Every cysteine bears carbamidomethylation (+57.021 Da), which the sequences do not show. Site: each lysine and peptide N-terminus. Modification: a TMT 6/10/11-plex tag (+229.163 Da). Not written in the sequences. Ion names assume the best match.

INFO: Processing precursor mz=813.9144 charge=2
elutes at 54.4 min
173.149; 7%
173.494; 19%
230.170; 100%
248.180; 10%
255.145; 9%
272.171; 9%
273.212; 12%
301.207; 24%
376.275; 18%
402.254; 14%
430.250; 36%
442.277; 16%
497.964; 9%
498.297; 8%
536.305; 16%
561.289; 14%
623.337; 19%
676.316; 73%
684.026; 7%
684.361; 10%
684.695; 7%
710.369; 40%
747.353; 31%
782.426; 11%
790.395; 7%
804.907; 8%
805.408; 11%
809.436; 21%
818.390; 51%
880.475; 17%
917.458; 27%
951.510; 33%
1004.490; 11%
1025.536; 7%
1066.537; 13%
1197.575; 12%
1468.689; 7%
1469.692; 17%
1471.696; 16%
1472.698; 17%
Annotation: y1 at 376.28, y2 at 536.31, y3 at 623.34, y4 at 710.37, y5 at 809.44, y6 at 880.48, y7 at 951.51, y8 at 1066.54, y9 at 1197.58, b1 at 301.21, b2 at 430.25, b3 at 561.29, b4 at 676.32, b5 at 747.35, b6 at 818.39, b7 at 917.46, b8 at 1004.49, a1 at 273.21, a2 at 402.25, a6 at 790.40, p-H2O 2+ at 804.91, p-NH3 2+ at 805.41, whole tag at 230.17
Peptide matches:
- AEMDAAVSSCK: firm
Modified residues: only the fixed ones
Elemental formula: C61[13C]8H117N15[15N]2O23S2
Intensity explained: 77%
Bonds covered: 10 of 10
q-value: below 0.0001

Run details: The sample was prepared from Sus scrofa domesticus. Myocardial proteins were digested with trypsin on 30K filters and labelled with TMT10plex. Peptides were separated on a 50 cm C18 nano-column with a 300 min gradient and analysed on an Orbitrap Fusion by DDA with HCD fragmentation. The sample: strain: Large White; material: myocardial tissue. The digest was prepared with trypsin. The spectra come from Orbitrap Fusion, and fragmentation was by HCD.